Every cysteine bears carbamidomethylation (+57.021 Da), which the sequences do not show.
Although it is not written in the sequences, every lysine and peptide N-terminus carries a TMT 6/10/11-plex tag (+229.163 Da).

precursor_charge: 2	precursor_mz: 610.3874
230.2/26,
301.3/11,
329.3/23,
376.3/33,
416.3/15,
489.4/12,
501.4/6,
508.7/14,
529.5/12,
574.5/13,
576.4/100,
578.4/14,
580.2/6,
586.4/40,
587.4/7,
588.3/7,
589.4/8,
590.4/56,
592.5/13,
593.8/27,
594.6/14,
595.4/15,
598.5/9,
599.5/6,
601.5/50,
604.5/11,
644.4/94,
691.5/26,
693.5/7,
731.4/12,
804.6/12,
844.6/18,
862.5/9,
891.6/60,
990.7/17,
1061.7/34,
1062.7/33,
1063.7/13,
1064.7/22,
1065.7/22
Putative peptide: VSIDSLK - 99%
Modified residues: only the fixed ones | Elemental formula: C49[13C]8H100N10[15N]2O16 | Cleavages seen: 6 of 6 | Source protein: Centlein (CNTLN, Q9NXG0) | Position in protein: 1190-1196 | Protein's organism: Homo sapiens | Order taken from the database: none
Peaks accounted for: 376.3 = y1; 489.4 = y2; 576.4 = y3; 691.5 = y4; 804.6 = y5; 891.6 = y6; 329.3 = b1; 416.3 = b2; 529.5 = b3; 644.4 = b4; 731.4 = b5; 844.6 = b6; 301.3 = a1; 501.4 = a3; 601.5 = parent-H2O^2

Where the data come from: The sample under study is from Homo sapiens. Recorded for this sample: run type: fraction series; strain: Jurkat; material: cells; health: T-cell acute lymphoblastic leukemia cell line; time: 4 hours; tmt channels: vehicle (DMSO) x3, ALV1 1 µM, ALV2 1 µM; fraction: 11. Digest: trypsin. Mass spectrometer Orbitrap Fusion Lumos, fragmentation CID. Fragment m/z values are accurate only to about 0.5.